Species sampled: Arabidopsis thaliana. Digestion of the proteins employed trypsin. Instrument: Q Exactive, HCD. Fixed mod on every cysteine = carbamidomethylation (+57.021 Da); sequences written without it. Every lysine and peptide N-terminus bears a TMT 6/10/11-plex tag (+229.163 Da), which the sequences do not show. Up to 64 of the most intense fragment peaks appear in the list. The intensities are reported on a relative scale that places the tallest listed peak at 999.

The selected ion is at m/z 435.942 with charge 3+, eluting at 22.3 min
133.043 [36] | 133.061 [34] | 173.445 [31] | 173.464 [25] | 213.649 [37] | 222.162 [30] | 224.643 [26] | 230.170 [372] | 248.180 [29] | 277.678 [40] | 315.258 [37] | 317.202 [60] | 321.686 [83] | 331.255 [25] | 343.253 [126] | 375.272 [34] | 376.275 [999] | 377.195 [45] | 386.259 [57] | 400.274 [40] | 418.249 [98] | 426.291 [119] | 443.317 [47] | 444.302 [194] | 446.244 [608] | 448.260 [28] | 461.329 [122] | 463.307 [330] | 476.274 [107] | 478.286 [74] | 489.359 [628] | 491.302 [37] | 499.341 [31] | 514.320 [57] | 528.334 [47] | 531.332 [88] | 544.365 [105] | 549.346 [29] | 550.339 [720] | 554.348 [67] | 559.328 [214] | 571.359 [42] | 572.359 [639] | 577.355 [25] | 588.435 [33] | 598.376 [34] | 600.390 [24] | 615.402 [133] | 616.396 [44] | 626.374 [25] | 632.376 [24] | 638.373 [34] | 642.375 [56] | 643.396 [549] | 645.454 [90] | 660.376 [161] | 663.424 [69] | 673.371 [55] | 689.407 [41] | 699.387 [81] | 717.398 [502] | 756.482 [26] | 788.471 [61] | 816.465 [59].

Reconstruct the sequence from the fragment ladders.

Precursor neutral mass is 1304.804 Da (m/z 435.942, charge state 3+).

We read the y series from the C-terminus, starting from water plus a proton (19.018):
y1 376.275: +357.257 = K(+229.16)
y2 463.307: +87.032 = S
y3 550.339: +87.032 = S
y4 663.424: +113.085 = L/I
Final y -> MH+: 642.39 = unidentified residues

b fragments, read from the N-terminus, starting with one proton (1.007):
b1 343.253: +342.246 = L/I with the terminal +229.16
b2 444.302: +101.049 = T
b3 572.359: +128.057 = Q
b4 643.396: +71.037 = A
b5 756.482: +113.086 = L/I
Beyond the last b ion, up to the whole peptide (MH+, less water): 531.32 = unidentified residues

Peptide match LTQALSSK; calc. mass 1304.807 Da. The masses do not tell L from I, so that choice is not read from the ladders.

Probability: 99%
Ion assignments:
  376.275 y1
  550.339 y3
  572.359 b3
  643.396 b4
  230.170 whole tag
  463.307 y2
  444.302 b2
  615.402 a4
  343.253 b1
  426.291 b2-H2O
  544.365 a3
  663.424 y4
  554.348 b3-H2O
  315.258 a1
  756.482 b5
  626.374 b4-NH3